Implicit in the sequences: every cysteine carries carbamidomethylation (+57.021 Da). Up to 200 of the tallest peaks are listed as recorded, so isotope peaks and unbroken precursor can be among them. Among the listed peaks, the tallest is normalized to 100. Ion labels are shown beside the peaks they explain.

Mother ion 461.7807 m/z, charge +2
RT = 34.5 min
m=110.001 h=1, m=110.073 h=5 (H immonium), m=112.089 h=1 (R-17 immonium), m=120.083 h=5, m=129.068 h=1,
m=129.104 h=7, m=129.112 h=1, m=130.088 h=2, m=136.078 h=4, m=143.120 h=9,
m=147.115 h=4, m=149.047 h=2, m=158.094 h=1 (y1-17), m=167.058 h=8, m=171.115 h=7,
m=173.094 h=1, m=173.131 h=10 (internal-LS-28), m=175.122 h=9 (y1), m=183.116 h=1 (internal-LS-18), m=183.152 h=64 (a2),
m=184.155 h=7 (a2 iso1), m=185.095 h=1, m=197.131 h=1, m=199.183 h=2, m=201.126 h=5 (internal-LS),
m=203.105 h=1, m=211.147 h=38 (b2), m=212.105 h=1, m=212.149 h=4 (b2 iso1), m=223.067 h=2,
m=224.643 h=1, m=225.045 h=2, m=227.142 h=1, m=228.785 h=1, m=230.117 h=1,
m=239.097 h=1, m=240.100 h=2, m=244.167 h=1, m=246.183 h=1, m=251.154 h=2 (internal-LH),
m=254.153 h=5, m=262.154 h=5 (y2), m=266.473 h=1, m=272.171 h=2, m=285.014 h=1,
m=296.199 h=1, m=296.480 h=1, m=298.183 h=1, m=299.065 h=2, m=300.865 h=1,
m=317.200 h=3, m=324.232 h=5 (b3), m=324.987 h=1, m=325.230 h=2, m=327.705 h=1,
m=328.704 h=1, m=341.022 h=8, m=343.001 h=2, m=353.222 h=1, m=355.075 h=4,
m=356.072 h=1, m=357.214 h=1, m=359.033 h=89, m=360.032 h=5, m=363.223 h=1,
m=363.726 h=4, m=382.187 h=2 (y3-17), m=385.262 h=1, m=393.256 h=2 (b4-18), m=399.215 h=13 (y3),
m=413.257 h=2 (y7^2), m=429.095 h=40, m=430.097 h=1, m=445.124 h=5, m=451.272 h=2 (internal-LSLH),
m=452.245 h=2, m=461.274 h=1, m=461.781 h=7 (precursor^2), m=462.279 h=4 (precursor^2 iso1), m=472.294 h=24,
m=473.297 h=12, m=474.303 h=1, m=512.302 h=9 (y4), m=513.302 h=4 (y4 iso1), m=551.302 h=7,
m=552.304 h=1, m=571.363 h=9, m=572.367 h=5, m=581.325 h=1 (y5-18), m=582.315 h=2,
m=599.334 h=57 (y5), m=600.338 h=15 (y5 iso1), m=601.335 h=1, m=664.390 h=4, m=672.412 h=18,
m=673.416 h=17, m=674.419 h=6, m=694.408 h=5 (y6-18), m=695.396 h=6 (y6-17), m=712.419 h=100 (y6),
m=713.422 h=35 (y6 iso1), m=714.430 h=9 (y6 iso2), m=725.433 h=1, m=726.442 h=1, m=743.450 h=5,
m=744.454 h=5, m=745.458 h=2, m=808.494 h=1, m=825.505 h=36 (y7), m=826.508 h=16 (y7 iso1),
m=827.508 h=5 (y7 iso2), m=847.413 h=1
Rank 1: PLLSLHSR, 0.99
Mods: none; Chemical formula: C41H71N13O11; Calculated mass: 921.5396 Da; Precursor mass error: +7.8 ppm; Explained intensity: 56%; Protein: Ornithine decarboxylase antizyme 1 (OAZ1, P54368); Measured neutral mass: 921.547 Da

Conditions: Organism of origin: Homo sapiens. Dissociation method: HCD.